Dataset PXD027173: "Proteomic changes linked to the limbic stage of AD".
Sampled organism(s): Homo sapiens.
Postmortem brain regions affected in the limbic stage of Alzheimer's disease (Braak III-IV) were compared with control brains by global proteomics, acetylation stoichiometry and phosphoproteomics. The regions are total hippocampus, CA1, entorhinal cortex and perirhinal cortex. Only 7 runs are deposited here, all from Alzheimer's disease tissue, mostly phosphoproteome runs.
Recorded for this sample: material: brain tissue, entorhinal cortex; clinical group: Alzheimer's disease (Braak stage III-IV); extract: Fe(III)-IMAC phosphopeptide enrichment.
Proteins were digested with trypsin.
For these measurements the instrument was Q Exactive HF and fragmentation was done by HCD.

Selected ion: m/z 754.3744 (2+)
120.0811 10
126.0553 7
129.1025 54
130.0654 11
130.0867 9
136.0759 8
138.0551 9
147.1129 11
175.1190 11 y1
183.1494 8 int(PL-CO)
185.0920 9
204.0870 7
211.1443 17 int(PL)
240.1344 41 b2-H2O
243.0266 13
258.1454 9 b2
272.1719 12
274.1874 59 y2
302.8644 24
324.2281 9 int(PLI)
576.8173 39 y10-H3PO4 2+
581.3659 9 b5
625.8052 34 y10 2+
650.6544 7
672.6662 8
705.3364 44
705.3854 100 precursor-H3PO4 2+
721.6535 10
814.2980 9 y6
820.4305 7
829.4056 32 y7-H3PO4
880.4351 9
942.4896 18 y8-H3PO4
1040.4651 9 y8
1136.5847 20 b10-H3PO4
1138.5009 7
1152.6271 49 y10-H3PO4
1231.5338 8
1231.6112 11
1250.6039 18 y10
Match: KEPLIIS[Phospho]EEDVR
ID confidence: 99%
Modifications: phosphorylation on S7 | Molecular formula: C62H107N16O25P | Mass error: +0.8 ppm | Protein: Cadherin-18 (CDH18, Q13634) | Residues: 641-652 | Order not fixed by the main ion series: K1-E2, P3-L4, S7-D10